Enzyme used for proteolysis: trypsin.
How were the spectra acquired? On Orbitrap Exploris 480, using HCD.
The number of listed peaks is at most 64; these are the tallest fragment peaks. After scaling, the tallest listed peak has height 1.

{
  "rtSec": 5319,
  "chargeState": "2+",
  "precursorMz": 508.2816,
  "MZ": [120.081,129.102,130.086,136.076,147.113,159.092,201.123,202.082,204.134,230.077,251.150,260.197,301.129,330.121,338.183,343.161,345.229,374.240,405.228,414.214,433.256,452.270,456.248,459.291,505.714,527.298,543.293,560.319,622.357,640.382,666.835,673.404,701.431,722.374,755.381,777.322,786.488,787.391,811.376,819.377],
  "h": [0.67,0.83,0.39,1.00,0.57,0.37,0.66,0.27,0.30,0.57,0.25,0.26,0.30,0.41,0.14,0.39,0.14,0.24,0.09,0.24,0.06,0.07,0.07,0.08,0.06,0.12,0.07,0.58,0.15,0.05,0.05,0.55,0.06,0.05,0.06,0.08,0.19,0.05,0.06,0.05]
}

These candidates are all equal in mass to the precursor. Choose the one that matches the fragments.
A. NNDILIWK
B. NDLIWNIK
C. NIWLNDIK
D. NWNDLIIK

Choose B, NDLIWNIK.

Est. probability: 0.99
Annotation:
y1-H2O: 129.102
y1-NH3: 130.086
y1: 147.113
imm W: 159.092
a2: 202.082
b2: 230.077
y2: 260.197
int(WN): 301.129
b3: 343.161
y3: 374.240
int(IWN): 414.214
b4: 456.248
int(LIWN): 527.298
y4-NH3: 543.293
y4: 560.319
y5: 673.404
y6: 786.488